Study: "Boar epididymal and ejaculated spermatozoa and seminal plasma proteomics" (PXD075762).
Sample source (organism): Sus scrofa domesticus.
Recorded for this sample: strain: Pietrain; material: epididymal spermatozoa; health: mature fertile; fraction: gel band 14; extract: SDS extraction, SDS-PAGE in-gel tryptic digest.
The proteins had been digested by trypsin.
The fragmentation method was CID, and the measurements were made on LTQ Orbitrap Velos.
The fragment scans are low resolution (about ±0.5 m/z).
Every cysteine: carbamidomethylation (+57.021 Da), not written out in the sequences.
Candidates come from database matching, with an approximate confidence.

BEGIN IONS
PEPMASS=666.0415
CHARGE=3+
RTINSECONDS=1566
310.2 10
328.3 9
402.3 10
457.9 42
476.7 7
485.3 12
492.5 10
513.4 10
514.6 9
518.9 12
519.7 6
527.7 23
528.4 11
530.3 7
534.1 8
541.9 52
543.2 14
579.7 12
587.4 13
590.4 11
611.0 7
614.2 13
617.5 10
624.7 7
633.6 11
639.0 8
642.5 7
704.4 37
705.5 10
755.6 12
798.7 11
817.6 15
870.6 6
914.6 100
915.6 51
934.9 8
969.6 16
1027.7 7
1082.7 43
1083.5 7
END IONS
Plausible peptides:
1. REKEVPTEIPLSSKPSAK: 99%
PTMs: none; Monoisotopic mass: 1995.1001 Da; Precursor mass error: +1.3 ppm; Backbone bonds with an ion: 10 of 17; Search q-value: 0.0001; Observed mass: 1995.103 Da
Peak identities:
y4 402.3
y5 530.3
y6 617.5
y7 704.4
y8 817.6
y9 914.6
y9++ 457.9
y10 1027.7
y15+++ 528.4
y17+++ 614.2
b5 642.5
b8 969.6
b9 1082.7
b9++ 541.9
b10++ 590.4
y5-NH3 513.4
b8++ or y14+++ 485.3
y7 isotope 705.5
y9 isotope 915.6
b9 isotope 1083.5